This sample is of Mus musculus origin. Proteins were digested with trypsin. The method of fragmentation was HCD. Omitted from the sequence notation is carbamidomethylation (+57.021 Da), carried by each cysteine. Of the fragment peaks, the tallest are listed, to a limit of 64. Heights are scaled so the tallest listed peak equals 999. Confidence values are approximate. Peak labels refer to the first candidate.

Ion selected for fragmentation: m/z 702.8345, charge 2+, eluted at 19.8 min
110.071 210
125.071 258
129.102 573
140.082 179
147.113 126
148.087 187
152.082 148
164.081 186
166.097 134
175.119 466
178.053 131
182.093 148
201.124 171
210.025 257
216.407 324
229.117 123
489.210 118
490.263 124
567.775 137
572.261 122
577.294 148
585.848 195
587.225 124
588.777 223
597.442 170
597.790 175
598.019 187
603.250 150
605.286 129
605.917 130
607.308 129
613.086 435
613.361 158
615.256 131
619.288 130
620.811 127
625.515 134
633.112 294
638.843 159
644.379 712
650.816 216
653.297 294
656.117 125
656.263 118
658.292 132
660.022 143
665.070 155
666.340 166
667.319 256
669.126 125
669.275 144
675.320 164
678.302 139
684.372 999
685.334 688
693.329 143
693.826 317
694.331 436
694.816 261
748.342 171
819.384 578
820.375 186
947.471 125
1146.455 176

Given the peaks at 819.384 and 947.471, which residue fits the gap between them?
The spacing of 128.087 matches lysine (K), whose residue mass is 128.095.

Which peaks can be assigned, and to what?
175.119 -> y_1+, 490.263 -> y_4+, 748.342 -> y_6+, 819.384 -> y_7+, 947.471 -> y_8+, 588.777 -> y_10++, 653.297 -> y_11++, 229.117 -> b_2+, 201.124 -> a_2+, 693.826 -> prec-H2O++, 694.331 -> prec-NH3++

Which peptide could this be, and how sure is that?
VEDNKAEEDTVR
Confidence in the match: confident, 99%